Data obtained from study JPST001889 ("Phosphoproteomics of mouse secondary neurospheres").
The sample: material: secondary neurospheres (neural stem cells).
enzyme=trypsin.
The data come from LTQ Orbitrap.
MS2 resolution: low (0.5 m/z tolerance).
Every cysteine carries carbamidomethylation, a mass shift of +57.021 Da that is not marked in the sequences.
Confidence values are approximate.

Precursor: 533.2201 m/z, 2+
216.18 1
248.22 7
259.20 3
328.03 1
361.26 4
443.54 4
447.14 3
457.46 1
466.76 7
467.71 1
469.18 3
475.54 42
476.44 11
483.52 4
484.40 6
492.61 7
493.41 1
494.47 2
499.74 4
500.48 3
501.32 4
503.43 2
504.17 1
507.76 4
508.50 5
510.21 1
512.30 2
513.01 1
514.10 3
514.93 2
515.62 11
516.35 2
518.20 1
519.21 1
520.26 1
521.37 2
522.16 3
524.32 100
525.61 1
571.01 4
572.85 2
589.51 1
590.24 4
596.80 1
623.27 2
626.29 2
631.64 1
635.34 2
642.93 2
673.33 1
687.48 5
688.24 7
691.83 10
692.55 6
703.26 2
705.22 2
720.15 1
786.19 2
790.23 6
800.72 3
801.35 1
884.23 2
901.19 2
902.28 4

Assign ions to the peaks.
prec-H2O 2+ (524.32) | b5-NH3 (688.24) | y6-H3PO4 (692.55) | b4 (590.24) | b7-NH3 (902.28) | y3 (361.26) | b2-NH3 (259.20)

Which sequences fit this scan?
QM(+15.99)S(+79.97)FDLTK
Reliability: 99%